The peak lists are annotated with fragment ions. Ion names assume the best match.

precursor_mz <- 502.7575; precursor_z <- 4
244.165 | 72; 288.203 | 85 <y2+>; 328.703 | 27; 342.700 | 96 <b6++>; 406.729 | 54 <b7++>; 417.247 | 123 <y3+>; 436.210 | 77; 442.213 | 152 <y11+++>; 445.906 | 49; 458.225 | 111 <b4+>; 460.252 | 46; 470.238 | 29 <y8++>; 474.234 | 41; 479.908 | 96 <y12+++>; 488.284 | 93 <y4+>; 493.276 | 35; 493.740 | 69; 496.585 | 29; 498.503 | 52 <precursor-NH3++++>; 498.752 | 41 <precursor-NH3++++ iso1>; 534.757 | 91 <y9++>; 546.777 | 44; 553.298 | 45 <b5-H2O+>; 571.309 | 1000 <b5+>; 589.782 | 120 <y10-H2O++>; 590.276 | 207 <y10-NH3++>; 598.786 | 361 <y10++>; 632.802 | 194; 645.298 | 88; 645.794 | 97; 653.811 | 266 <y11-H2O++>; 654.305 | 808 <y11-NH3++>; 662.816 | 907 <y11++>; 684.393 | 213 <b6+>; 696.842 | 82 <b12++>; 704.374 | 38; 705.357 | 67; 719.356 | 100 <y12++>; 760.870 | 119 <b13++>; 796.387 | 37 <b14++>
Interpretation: KAEELIQQEHADQAEIR, 99%
Chemical formula: C84H138N26O31
Precursor mass error: -0.6 ppm
Backbone bonds with an ion: 10 of 16
Observed mass: 2007.001 Da
Residues whose order the peaks leave open: K1-E4, H10-D12, I16-R17

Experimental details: Sample conditions: run type: standard. Fragmentation by HCD. These are synthetic peptides, not a digest.